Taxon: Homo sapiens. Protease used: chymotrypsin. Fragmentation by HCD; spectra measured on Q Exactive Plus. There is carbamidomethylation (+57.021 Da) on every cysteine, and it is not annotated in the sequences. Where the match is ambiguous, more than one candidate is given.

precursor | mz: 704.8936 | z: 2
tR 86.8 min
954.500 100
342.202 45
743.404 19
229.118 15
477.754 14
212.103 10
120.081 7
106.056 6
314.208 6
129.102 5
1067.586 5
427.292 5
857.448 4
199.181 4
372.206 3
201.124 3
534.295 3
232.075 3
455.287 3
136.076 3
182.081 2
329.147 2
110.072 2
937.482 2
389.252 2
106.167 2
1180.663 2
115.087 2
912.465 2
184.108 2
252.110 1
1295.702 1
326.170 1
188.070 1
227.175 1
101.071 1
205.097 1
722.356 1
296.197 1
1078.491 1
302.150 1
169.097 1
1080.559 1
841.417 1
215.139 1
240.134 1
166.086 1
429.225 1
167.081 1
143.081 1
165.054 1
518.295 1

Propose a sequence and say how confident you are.
1. IDIIPNPQERTL - 99%

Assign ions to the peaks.
101.071 (imm Q), 184.108 (PN-CO internal), 199.181 (II-CO internal), 201.124 (a2), 212.103 (PN internal), 215.139 (y2-H2O), 227.175 (II internal), 229.118 (b2), 314.208 (a3), 342.202 (b3), 372.206 (y6 2+), 389.252 (y3), 427.292 (a4), 429.225 (y7 2+), 455.287 (b4), 477.754 (y8 2+), 518.295 (y4), 534.295 (y9 2+), 722.356 (PNPQER internal), 743.404 (y6), 857.448 (y7), 937.482 (y8-NH3), 954.500 (y8), 1067.586 (y9), 1180.663 (y10), 1295.702 (y11)

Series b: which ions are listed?
b2, b3 and b4.

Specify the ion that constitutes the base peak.
m/z 954.500 is identified as y8, representing the last 8 residues (PNPQERTL), charge 1+.

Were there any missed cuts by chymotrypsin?
None were missed.